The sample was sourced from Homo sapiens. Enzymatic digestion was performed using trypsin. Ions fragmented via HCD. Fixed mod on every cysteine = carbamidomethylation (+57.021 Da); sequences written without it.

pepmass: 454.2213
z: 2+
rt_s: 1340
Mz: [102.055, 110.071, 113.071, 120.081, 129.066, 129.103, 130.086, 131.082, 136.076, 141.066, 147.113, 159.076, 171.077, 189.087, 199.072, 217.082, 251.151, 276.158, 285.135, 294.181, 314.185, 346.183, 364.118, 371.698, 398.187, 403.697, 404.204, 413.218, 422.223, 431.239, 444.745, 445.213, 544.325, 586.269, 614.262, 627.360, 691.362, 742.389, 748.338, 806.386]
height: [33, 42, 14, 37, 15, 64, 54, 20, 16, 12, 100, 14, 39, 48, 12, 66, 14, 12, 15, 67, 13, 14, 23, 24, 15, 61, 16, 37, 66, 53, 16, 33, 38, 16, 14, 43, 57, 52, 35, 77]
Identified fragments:
147.113 y(1)
294.181 y(2)
431.239 y(3)
544.325 y(4)
691.362 y(5)
346.183 y(5)++
806.386 y(6)
403.697 y(6)++
217.082 b(2)
364.118 b(3)
614.262 b(5)
129.103 y(1)-H2O
130.086 y(1)-NH3
627.360 y(5)-CH4SO
314.185 y(5)-CH4SO++
742.389 y(6)-CH4SO
371.698 y(6)-CH4SO++
199.072 b(2)-H2O
189.087 a(2)
586.269 a(5)
422.223 precursor-CH4SO++
445.213 precursor-H2O++
251.151 internal-LH
285.135 internal-HF
398.187 internal-M[Oxidation]LH
110.071 H immonium
120.081 F immonium
Peptide call: TDM[Oxidation]LHFK
Confidence: 99%
Monoisotopic mass: 906.4269 Da
Backbone bonds with an ion: 6 of 6
Species: Homo sapiens
Observed mass: 906.428 Da